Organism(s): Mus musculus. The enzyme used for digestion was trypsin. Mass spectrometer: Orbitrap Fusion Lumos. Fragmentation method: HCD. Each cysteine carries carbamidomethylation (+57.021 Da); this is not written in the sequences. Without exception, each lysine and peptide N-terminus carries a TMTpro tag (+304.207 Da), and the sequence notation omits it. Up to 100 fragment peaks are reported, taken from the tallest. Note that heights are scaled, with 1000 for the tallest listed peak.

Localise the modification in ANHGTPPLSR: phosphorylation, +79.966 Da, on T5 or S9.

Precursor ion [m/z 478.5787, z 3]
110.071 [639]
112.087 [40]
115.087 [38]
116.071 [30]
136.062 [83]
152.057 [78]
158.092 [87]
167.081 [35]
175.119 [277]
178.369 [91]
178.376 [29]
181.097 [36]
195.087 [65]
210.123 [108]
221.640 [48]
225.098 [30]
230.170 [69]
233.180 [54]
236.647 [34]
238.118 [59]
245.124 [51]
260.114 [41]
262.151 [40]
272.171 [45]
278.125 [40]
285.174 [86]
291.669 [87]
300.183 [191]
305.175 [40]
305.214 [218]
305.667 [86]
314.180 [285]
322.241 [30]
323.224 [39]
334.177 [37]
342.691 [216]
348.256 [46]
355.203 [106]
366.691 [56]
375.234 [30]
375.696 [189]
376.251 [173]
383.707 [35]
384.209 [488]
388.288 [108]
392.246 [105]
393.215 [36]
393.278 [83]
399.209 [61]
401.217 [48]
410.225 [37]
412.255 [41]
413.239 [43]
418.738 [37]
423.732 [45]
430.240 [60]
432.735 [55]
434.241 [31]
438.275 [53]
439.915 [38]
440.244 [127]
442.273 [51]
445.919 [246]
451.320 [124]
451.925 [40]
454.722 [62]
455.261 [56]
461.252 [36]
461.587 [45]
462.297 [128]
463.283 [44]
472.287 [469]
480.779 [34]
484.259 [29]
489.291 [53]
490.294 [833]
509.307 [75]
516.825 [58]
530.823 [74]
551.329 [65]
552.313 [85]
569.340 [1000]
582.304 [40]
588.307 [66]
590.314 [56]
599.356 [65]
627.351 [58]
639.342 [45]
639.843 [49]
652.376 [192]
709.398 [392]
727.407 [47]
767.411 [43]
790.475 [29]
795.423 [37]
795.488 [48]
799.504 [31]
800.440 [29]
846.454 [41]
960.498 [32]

Take y2 at 262.151, y5++ at 285.174 and y5 at 569.340: this evidence fits T5 and not S9. Result: site T5, ANHGT[Phospho]PPLSR.

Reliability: 99%
Peak annotations:
m/z 569.340: y5
m/z 490.294: b2
m/z 110.071: Imm-H
m/z 384.209: b5-H3PO4++
m/z 472.287: y4
m/z 709.398: y7-H3PO4
m/z 314.180: b3++
m/z 175.119: y1
m/z 445.919: parent-H3PO4+++
m/z 305.214: intact tag
m/z 342.691: b4++
m/z 652.376: y6-H3PO4
m/z 376.251: b1
m/z 462.297: a2
m/z 355.203: y7-H3PO4++
m/z 158.092: y1-NH3
m/z 305.667: b3-NH3++
m/z 285.174: y5++
m/z 552.313: y5-NH3
m/z 599.356: a3
m/z 195.087: internal-HG
m/z 551.329: y5-H2O
m/z 627.351: b3
m/z 455.261: y4-NH3
m/z 432.735: b6-H3PO4++
m/z 245.124: y2-NH3
m/z 348.256: a1
m/z 423.732: y8-H3PO4++
m/z 767.411: b5-H3PO4
m/z 846.454: y8-H3PO4
m/z 305.175: b3-H2O++
m/z 262.151: y2
m/z 112.087: Imm-R-NH3
m/z 334.177: b4-NH3++
m/z 236.647: y4++
m/z 960.498: y9-H3PO4
m/z 375.234: y3